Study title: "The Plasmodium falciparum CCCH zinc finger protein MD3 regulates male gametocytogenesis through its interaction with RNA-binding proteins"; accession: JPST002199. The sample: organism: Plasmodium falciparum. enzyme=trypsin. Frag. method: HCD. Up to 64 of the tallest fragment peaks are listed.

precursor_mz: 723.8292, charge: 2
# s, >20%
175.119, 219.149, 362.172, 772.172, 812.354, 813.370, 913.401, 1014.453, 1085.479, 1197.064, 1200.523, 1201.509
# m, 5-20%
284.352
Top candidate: FVDATTGNTYSDR
Confidence in the match: 99%
Next best: -
Mods: none
Calculated mass: 1445.6423 Da
Precursor mass error: +1.1 ppm
Backbone bonds with an ion: 6 of 12
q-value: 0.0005
Precursor neutral mass: 1445.644 Da
Residues the ladder does not order: F1-V2, G7-D12
Labelled peaks: {"a2": 219.149, "y11": 1200.523, "y10": 1085.479, "y7": 812.354, "y8": 913.401, "y1": 175.119, "y9": 1014.453, "b3": 362.172}